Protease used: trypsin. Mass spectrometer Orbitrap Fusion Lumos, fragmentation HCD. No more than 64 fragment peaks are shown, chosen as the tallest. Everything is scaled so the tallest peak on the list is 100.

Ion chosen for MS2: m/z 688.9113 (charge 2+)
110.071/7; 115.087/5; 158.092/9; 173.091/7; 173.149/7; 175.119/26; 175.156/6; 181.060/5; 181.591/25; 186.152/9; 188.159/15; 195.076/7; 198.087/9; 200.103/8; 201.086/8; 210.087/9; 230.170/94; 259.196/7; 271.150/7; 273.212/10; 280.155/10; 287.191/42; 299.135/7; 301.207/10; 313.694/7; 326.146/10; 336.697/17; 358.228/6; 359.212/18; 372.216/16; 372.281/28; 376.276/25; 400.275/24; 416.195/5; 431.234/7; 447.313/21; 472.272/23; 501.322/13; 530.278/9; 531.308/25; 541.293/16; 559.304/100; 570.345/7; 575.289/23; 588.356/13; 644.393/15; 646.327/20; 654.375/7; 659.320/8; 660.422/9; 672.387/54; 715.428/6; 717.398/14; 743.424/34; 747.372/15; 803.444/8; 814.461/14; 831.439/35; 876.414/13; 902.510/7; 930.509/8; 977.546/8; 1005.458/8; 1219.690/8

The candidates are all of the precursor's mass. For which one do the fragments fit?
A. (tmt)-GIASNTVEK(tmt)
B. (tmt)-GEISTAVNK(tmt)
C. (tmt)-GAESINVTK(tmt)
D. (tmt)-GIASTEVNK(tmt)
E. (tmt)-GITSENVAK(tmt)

Answer: E
Looking at matched b and y ions, we get 5 for A, 4 for B, 3 for C, 4 for D and 11 for E.

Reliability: near certain
Peaks accounted for:
m/z 230.170: tag ion
m/z 259.196: a1
m/z 287.191: b1
m/z 372.281: a2
m/z 376.276: y1
m/z 400.275: b2
m/z 447.313: y2
m/z 501.322: b3
m/z 570.345: b4-H2O
m/z 588.356: b4
m/z 660.422: y4
m/z 717.398: b5
m/z 803.444: a6
m/z 831.439: b6
m/z 902.510: a7
m/z 930.509: b7
m/z 977.546: y7